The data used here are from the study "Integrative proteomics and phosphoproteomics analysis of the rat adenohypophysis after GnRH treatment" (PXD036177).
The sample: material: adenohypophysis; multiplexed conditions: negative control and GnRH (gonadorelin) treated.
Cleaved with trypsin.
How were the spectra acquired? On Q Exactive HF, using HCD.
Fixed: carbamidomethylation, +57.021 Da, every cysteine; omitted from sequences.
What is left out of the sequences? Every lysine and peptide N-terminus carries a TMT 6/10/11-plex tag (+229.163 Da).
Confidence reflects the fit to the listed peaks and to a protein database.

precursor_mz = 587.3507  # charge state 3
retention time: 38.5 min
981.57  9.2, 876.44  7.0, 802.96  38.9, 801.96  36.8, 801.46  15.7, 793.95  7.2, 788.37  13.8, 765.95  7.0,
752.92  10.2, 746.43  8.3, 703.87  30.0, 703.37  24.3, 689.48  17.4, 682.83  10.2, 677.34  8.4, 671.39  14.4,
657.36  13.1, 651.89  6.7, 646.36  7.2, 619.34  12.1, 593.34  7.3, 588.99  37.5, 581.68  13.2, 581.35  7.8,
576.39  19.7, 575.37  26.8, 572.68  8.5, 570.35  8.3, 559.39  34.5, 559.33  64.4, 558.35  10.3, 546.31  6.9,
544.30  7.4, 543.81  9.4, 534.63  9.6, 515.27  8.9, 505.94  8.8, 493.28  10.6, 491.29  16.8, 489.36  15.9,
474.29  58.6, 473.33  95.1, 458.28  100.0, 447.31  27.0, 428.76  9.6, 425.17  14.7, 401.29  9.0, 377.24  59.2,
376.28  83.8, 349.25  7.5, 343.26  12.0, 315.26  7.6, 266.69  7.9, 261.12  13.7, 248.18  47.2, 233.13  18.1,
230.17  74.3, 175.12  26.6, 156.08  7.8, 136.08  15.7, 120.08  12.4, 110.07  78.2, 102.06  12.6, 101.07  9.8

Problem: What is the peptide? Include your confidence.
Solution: {"LDRLEETVQAK": 0.99}

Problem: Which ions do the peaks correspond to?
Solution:
* 376.28 = y1
* 447.31 = y2
* 575.37 = y3
* 651.89 = y9++
* 343.26 = b1
* 458.28 = b2
* 428.76 = b5++
* 493.28 = b6++
* 543.81 = b7++
* 593.34 = b8++
* 657.36 = b9++
* 558.35 = y3-NH3
* 315.26 = a1
* 581.35 = p-H2O+++
* 581.68 = p-NH3+++
* 101.07 = imm(Q)
* 102.06 = imm(E)
* 230.17 = cleaved tag

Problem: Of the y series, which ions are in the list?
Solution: y1, y2, y3 and y9.

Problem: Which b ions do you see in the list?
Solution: b1, b2, b5, b6, b7, b8 and b9.

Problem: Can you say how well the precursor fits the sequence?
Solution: The deviation from the calculated m/z of 587.3488 is +3.3 ppm.